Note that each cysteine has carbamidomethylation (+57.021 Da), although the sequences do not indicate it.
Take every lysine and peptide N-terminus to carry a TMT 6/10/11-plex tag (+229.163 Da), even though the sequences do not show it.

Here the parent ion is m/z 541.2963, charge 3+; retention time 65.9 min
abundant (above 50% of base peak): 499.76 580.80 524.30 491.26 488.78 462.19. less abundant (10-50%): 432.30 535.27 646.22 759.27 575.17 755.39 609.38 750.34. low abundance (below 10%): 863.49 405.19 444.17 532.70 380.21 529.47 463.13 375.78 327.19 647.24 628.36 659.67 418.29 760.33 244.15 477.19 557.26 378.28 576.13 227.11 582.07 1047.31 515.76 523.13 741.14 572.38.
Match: EYNNLLALGTER
Confidence: 99%
Alternatives: -
Chemical formula: C68[13C]4H117N18[15N]O23 | Precursor mass error: -0.2 ppm | Share of listed intensity explained: 68% | Protein match: Liprin-alpha-2 (Ppfia2, Q8BSS9) | Location: 1170-1181 | Protein's organism: Mus musculus | Residues the ladder does not order: E1-N4, T10-R12
Ion assignments: {"y3": 405.19, "y4": 462.19, "y5": 575.17, "y6": 646.22, "y7": 759.27, "y7++": 380.21, "b4": 750.34, "b5": 863.49, "b5++": 432.30, "b6++": 488.78, "b7++": 524.30, "b8++": 580.80, "b9++": 609.38, "y4-H2O": 444.17, "y5-H2O": 557.26, "y6-H2O": 628.36, "p-H2O+++": 535.27, "y4 isotope": 463.13, "y5 isotope": 576.13, "y6 isotope": 647.24, "y7 isotope": 760.33}

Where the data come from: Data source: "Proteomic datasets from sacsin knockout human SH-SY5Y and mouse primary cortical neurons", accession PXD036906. The sample under study is from Mus musculus. Cleaved with trypsin. Ions fragmented via CID. Low-resolution MS/MS; allow 0.5 m/z on fragment masses.